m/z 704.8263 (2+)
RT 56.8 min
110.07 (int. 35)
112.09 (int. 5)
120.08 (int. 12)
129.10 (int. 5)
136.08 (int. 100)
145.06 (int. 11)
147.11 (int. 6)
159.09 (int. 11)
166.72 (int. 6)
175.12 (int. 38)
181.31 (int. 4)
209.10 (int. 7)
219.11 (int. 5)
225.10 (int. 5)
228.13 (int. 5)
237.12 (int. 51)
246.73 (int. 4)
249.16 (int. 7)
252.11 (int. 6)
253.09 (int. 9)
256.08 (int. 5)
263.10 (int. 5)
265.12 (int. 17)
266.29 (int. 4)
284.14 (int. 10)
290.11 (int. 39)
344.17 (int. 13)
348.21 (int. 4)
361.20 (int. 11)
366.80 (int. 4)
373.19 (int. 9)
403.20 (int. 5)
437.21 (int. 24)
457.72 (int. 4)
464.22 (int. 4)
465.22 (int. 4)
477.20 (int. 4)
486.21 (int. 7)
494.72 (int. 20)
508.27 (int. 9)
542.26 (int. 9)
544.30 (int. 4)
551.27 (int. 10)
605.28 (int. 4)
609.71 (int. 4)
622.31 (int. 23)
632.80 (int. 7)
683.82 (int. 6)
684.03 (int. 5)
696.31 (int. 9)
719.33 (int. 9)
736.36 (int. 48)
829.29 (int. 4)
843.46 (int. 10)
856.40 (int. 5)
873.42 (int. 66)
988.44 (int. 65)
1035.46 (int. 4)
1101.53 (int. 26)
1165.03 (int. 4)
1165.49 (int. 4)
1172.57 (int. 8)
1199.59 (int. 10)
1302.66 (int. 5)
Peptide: [Carbamyl]-TYLDHNNFWR (almost certain, 99%)
Precursor mass error: +4.3 ppm | Bonds covered: 9 of 9 | Protein match: Amine oxidase [flavin-containing] B (MAOB, P27338) | Position in protein: 111-120 | Species: Homo sapiens | Neutral mass: 1407.638 Da
Assignments:
| m/z | ion |
|---|---|
| 110.07 | imm H |
| 112.09 | imm R-17 |
| 120.08 | imm F |
| 136.08 | imm Y |
| 145.06 | b1 |
| 159.09 | imm W |
| 175.12 | y1 |
| 225.10 | int. DH-28 |
| 252.11 | int. HN |
| 253.09 | int. DH |
| 290.11 | b2-18 |
| 344.17 | y2-17 |
| 361.20 | y2 |
| 403.20 | b3-18 |
| 437.21 | y6(2+) |
| 486.21 | y7-17(2+) |
| 494.72 | y7(2+) |
| 508.27 | y3 |
| 542.26 | y8-18(2+) |
| 551.27 | y8(2+) |
| 605.28 | y4-17 |
| 622.31 | y4 |
| 632.80 | y9(2+) |
| 696.31 | precursor-17(2+) |
| 719.33 | y5-17 |
| 736.36 | y5 |
| 856.40 | y6-17 |
| 873.42 | y6 |
| 988.44 | y7 |
| 1101.53 | y8 |

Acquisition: Sample from Homo sapiens. Sample conditions: clinical group: histologically normal; time: adult; material: heart; extract: basic reversed-phase peptide fractionation; method: basic reversed-phase fractionation, LTQ Orbitrap Velos; fraction: 23. Fragmentation by HCD.